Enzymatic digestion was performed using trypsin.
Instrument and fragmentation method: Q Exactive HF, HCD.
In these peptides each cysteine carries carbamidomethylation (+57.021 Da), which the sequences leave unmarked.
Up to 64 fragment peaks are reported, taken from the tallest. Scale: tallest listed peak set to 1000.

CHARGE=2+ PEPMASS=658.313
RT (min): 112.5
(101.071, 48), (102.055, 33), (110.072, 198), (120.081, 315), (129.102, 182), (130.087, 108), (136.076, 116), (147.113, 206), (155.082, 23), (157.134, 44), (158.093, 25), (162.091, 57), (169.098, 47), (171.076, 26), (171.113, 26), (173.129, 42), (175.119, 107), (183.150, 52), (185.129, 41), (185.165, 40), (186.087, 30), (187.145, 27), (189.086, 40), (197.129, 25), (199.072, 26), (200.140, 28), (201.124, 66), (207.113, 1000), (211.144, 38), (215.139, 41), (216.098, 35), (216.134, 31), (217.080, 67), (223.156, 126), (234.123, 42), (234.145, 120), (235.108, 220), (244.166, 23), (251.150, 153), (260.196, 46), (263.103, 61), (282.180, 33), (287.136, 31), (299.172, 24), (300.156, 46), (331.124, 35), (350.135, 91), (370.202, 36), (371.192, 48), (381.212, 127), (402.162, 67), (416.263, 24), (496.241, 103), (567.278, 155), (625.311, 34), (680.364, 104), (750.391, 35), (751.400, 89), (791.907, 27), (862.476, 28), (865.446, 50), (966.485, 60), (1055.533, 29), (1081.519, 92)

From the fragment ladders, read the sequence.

Precursor (2+) at m/z 658.313: neutral mass 1314.611 Da.

The y series is read from the C-terminus and starts from water plus a proton (19.018):
y1 147.113: +128.095 = K
y2 234.145: +87.032 = S
y3 381.212: +147.067 = F
y4 496.241: +115.029 = D
y5 567.278: +71.037 = A
y6 680.364: +113.086 = L/I
y7 751.400: +71.036 = A
y8 865.446: +114.046 = N
y9 966.485: +101.039 = T
y10 1081.519: +115.034 = D
Subtracting the last y ion from MH+: 234.10 = perhaps A + Y, or F + S, or H + P (order unknown)

b series, read from the N-terminus, beginning at a proton (1.007):
b2 235.108: +234.101 = perhaps A + Y, or F + S, or H + P (order unknown)
b3 350.135: +115.027 = D

Combined: {234.101}DTNALADFSK. These steps give only the mass of each gap. Any L could be I.

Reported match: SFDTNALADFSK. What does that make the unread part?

Gap 234.101 -> SF (234.100)
The whole peptide comes to 1314.609 Da, against 1314.611 measured.

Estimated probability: 99%
Fragment matches: imm F at 120.08 | y1-H2O at 129.10 | y1-NH3 at 130.09 | y1 at 147.11 | internal AL-CO at 157.13 | internal NA-CO at 158.09 | internal AL at 185.13 | internal NA at 186.09 | internal DT-CO at 189.09 | internal DT-H2O at 199.07 | a2 at 207.11 | internal TN at 216.10 | y2-H2O at 216.13 | internal DT at 217.08 | y2 at 234.15 | b2 at 235.11 | internal FD at 263.10 | internal TNA at 287.14 | internal NAL at 299.17 | internal LAD at 300.16 | internal DTN at 331.12 | b3 at 350.14 | internal ALAD at 371.19 | y3 at 381.21 | internal DTNA at 402.16 | y4 at 496.24 | y5 at 567.28 | y6 at 680.36 | y7 at 751.40 | y8 at 865.45 | y9 at 966.49 | y10 at 1081.52